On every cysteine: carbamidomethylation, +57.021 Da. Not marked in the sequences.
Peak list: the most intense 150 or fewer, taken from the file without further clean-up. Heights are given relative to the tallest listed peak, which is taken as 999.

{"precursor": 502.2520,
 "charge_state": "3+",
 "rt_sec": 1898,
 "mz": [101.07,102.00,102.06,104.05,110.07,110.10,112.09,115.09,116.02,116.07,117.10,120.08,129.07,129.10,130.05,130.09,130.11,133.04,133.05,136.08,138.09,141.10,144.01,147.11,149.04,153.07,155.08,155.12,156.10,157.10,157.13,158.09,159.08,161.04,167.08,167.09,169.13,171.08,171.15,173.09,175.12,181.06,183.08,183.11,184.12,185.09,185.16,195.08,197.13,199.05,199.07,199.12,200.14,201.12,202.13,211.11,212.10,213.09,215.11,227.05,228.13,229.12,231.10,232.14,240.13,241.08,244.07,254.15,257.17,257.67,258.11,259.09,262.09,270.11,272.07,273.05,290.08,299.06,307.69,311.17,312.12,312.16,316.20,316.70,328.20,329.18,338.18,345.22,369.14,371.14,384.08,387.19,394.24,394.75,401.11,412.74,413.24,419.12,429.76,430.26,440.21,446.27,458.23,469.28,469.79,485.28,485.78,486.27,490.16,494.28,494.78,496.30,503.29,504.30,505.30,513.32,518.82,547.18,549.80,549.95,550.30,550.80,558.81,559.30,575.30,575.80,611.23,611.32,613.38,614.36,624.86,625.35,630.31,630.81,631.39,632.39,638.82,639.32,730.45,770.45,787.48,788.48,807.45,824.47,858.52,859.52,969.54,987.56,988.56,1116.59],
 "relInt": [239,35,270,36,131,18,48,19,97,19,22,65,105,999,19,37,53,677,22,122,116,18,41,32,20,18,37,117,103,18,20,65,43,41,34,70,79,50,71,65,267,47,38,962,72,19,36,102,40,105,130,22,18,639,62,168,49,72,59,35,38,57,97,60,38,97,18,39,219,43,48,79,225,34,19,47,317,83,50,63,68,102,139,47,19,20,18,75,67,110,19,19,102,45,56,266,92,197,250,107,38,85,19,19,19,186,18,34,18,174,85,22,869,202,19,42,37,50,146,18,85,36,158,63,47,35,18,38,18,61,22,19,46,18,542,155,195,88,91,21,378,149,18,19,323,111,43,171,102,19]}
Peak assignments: 102.06 [a1+], 112.09 [immonium R-NH3], 133.04 [immonium C(cam)], 158.09 [y1-NH3+], 175.12 [y1+], 201.12 [a2+], 202.13 [a2+ isotope], 211.11 [b2-H2O+], 215.11 [y2-NH3+], 228.13 [internal AGV], 229.12 [b2+], 232.14 [y2+], 258.11 [internal EAG], 307.69 [y6-NH3++], 316.20 [y6++], 316.70 [y6++ isotope], 328.20 [y3-NH3+], 329.18 [internal GTLG], 345.22 [y3+], 371.14 [b3-H2O+], 394.24 [y8++], 394.75 [y8++ isotope], 401.11 [internal CEE-H2O], 419.12 [internal CEE], 429.76 [y9++], 430.26 [y9++ isotope], 446.27 [y4+], 485.28 [y5-H2O+], 490.16 [internal CEEA], 494.28 [y10++], 494.78 [y10++ isotope], 549.80 [y11-H2O++], 550.30 [y11-H2O++ isotope], 550.80 [y11-H2O++ 2nd isotope], 558.81 [y11++], 613.38 [y6-H2O+], 614.36 [y6-NH3+], 630.31 [y12-NH3++], 630.81 [y12-NH3++ isotope], 631.39 [y6+], 632.39 [y6+ isotope], 638.82 [y12++], 639.32 [y12++ isotope], 730.45 [y7+], 770.45 [y8-NH3+], 787.48 [y8+], 788.48 [y8+ isotope], 858.52 [y9+], 859.52 [y9+ isotope], 969.54 [y10-H2O+], 987.56 [y10+], 988.56 [y10+ isotope]
Assignment: EVCEEAGVKGTLGR [near certain]
Mods: only the fixed ones
Monoisotopic mass: 1503.7351 Da
Error: -0.6 ppm
Intensity explained: 46%
Bond coverage: 11 of 13
Source protein: Diphosphoinositol polyphosphate phosphohydrolase 1 (NUDT3, O95989)
Organism: Homo sapiens
Stretches of unproven order: E1-V2, K9-G10

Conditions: Sample source (organism): Homo sapiens. Conditions of this sample: material: peripheral blood mononuclear cells; treatment: inflammatory stimulation; extract: cytoplasmic protein fraction; method: Q Exactive, shotgun LC-MS/MS. Proteolysis: trypsin. Fragmentation method: HCD.